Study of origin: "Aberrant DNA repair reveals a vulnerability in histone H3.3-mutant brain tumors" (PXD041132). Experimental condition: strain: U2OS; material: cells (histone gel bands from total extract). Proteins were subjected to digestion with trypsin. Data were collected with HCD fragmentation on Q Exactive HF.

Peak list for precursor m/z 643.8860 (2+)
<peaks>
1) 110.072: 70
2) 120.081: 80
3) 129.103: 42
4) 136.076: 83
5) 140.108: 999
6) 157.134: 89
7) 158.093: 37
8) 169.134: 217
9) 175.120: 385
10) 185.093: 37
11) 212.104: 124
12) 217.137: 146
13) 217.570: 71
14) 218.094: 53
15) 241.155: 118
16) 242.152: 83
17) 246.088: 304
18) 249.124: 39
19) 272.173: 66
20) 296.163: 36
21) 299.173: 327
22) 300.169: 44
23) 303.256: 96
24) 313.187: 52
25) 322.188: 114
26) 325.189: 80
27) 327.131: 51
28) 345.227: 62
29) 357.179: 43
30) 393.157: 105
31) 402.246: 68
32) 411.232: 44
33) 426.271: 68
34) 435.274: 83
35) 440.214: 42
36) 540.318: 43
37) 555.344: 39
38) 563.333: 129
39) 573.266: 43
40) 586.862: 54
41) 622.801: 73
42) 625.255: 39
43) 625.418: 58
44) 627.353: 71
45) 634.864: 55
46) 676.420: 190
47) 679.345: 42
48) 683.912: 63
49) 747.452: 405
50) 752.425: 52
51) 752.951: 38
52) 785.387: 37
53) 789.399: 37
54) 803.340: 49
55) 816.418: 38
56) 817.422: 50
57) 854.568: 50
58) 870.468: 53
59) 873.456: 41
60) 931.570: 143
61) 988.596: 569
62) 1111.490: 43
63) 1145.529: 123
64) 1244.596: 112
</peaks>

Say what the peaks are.
175.12 (y1+), 322.19 (y2+), 435.27 (y3+), 563.33 (y4+), 676.42 (y5+), 747.45 (y6+), 931.57 (y7+), 988.60 (y8+), 586.86 (y9++), 299.17 (b3+), 540.32 (b5+), 158.09 (y1-NH3+), 313.19 (GK[Propionyl]A internal), 426.27 (K[Propionyl]GK[Propionyl] internal), 120.08 (imm(F))

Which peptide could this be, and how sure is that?
GGK[Propionyl]GK[Propionyl]ALQLFR
Reliability: 0.90
Also possible: none

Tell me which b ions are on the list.
b3 and b5.

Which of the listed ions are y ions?
y1, y2, y3, y4, y5, y6, y7, y8 and y9.

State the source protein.
Sphingosine kinase 1 (SPHK1, Q9NYA1), residues 25 to 35.